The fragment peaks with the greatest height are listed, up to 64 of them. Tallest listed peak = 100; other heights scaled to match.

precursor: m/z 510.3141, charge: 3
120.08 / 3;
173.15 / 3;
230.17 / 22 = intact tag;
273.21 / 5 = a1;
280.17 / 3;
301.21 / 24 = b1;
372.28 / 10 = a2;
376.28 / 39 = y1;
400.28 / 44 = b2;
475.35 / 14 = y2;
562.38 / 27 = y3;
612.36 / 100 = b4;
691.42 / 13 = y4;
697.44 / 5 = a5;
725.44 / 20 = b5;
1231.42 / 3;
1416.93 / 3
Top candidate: [TMT6plex]-AVPDLLESVK[TMT6plex] 0.99
Modified residues: a TMT 6/10/11-plex tag on the N-terminus and a TMT 6/10/11-plex tag on K10
Elemental formula: C64[13C]8H123N13[15N]2O20
Theoretical neutral mass: 1527.9278 Da
Precursor error: -4.8 ppm
Intensity explained: 96%
Cleavages seen: 8 of 9
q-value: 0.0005
Protein: Glycerol-3-phosphate dehydrogenase [NAD(+)] (gpd1b, Q7T1E0)
Location: 75-84
Termini: one end was not made by the enzyme

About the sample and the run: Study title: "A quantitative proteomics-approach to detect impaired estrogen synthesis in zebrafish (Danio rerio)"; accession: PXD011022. Taxon: Danio rerio. Experimental condition: material: liver; time: 21 days exposure. Peptides were generated by digestion with trypsin. Tandem mass spectra were obtained on Q Exactive.